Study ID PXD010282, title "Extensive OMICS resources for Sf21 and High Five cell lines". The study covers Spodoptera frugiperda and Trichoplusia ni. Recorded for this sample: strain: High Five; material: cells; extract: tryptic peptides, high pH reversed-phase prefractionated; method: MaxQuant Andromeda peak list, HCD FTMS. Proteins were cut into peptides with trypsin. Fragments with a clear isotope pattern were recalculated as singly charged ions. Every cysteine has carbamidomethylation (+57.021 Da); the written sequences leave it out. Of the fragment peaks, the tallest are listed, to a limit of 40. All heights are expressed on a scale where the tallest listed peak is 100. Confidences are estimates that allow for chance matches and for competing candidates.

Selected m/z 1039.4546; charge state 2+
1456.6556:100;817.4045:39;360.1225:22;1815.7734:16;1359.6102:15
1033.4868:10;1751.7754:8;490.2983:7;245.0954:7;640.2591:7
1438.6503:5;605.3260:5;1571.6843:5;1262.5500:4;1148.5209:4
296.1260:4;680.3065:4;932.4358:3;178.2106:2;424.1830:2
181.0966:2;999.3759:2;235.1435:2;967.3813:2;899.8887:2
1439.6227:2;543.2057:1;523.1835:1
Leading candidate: VYPM[Oxidation]DPPNDTDPDDTITR
Match probability: 99%
Formula: C87H132N22O35S
Precursor error: +0.0 ppm
Explained intensity: 94%
Protein match: Tropomodulin-1 isoform X1 (LOC113500422, A0A7E5W8N8)
Observed mass: 2076.895 Da
Residues whose order the peaks leave open: V1-Y2, P3-M4, N8-D9, P12-D13, T15-R18
Fragment assignments: a2 (235.1435), PM[Oxidation] internal (245.0954), PM[Oxidation]D internal (360.1225), DPPN internal (424.1830), y4 (490.2983), YPM[Oxidation]D internal (523.1835), PNDTD internal (543.2057), y5 (605.3260), PPNDTD internal (640.2591), y12^2 (680.3065), y7 (817.4045), y8 (932.4358), y9 (1033.4868), y11 (1262.5500), y12 (1359.6102), y13-H2O (1438.6503), y13-NH3 (1439.6227), y13 (1456.6556), y14 (1571.6843), y16-CH4SO (1751.7754), y16 (1815.7734)